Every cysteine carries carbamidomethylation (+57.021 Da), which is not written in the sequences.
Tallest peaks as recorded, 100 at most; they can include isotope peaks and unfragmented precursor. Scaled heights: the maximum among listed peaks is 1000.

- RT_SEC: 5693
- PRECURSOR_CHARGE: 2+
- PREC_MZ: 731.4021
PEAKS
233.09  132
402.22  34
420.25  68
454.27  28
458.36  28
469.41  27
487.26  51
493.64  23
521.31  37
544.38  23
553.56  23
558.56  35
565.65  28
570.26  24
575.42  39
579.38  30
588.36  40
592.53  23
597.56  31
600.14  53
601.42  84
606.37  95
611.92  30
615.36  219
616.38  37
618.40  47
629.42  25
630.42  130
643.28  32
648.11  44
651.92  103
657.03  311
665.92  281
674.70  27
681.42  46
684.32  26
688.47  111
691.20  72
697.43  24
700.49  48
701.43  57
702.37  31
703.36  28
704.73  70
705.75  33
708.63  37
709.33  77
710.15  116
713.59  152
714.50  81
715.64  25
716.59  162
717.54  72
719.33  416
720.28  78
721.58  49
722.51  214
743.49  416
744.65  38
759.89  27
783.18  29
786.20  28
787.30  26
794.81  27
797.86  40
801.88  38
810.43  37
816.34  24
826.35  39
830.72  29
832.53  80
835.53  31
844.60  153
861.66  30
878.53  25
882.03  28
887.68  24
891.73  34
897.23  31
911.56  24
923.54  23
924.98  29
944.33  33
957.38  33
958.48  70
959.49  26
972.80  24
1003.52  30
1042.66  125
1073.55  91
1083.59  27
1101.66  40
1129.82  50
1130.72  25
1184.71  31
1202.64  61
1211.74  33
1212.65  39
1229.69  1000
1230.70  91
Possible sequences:
1. KFGSPLITNDGVTI (prob. 99%)
Calculated mass: 1460.7875 Da | Bond coverage: 7 of 13 | Taxon: Bacillus subtilis | Precursor neutral mass: 1460.790 Da | Peptide ends: one end was not made by the enzyme | Order not fixed by the main ion series: K1-S4, P5-L6, N9-D10, G11-V12
What each peak is:
1229.69	b(12)
743.49	b(7)
719.33	y(7)
657.03	b(13)-H2O²⁺
665.92	b(13)²⁺
615.36	b(12)²⁺
722.51	precursor-H2O²⁺
844.60	b(8)
233.09	y(2)
630.42	b(6)
1042.66	y(10)
606.37	b(12)-H2O²⁺
1073.55	b(10)
1230.70	b(12) isotope
601.42	y(6)-NH3
832.53	y(8)
720.28	y(7) isotope
420.25	b(4)
701.43	y(7)-H2O
618.40	y(6)
1212.65	b(12)-NH3
744.65	b(7) isotope
402.22	b(4)-H2O
1211.74	b(12)-H2O

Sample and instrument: Species of origin: Bacillus subtilis subsp. subtilis str. 168. Conditions of this sample: strain: 168 trp+; material: cells; extract: Lys-C digest; method: LTQ Orbitrap Elite, CID. Ions fragmented via CID. MS2 resolution: low (0.5 m/z tolerance).